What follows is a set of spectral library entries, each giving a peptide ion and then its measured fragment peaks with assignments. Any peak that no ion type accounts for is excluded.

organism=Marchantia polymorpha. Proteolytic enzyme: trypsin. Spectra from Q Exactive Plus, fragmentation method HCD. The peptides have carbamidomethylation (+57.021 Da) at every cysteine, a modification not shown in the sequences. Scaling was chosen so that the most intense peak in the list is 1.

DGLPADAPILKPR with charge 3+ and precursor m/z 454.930
• (141.102,0.42) [int PA-CO]
• (145.060,0.06) [a2]
• (169.097,0.26) [int PA]
• (173.055,0.19) [b2]
• (175.118,0.19) [y1]
• (183.149,0.07) [int LP-CO]
• (187.071,0.07) [int AD]
• (211.144,0.05) [int LP]
• (258.145,0.20) [a3]
• (272.171,0.24) [y2]
• (284.123,0.60) [int PAD]
• (286.139,0.15) [b3]
• (355.160,0.40) [int PADA]
• (359.884,0.98) [y10+++]
• (362.246,0.44) [y6++]
• (397.765,0.25) [y7++]
• (400.266,0.20) [y3]
• (452.211,0.12) [int PADAP]
• (490.797,0.34) [y9++]
• (513.349,0.28) [y4]
• (539.323,0.76) [y10++]
• (565.294,0.06) [int PADAPI]
• (626.433,0.10) [y5]
• (723.484,1.00) [y6]
• (794.524,0.27) [y7]
• (909.552,0.37) [y8]
• (980.591,0.21) [y9]
Posterior probability: 0.99